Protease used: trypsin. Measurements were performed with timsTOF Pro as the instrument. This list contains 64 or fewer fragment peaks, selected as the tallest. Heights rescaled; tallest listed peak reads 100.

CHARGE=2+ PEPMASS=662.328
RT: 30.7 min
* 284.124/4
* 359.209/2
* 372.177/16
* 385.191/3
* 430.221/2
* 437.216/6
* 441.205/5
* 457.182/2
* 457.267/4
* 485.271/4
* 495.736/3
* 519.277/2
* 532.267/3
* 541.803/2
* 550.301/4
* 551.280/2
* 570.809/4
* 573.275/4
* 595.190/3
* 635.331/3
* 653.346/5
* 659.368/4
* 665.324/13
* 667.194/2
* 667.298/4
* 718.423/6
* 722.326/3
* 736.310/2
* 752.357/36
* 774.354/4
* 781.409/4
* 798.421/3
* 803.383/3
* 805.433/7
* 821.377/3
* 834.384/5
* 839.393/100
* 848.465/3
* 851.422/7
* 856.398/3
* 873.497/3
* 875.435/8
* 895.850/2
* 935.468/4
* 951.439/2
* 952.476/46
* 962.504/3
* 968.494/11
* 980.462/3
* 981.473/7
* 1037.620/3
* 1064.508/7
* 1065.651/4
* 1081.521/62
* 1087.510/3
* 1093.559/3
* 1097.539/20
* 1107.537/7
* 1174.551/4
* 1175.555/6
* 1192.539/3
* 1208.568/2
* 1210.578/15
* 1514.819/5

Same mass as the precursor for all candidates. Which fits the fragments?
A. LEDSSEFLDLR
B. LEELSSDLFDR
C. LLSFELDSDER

B (LEELSSDLFDR). Matching b and y ions: 2 for A, 9 for B and 1 for C.

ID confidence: secure
Explained peaks:
- y7, 839.39
- y9, 1081.52
- y8, 952.48
- y6, 752.36
- b3, 372.18
- y5, 665.32
- y3, 437.22
- y4, 550.30
- b7, 774.35
- y7-18, 821.38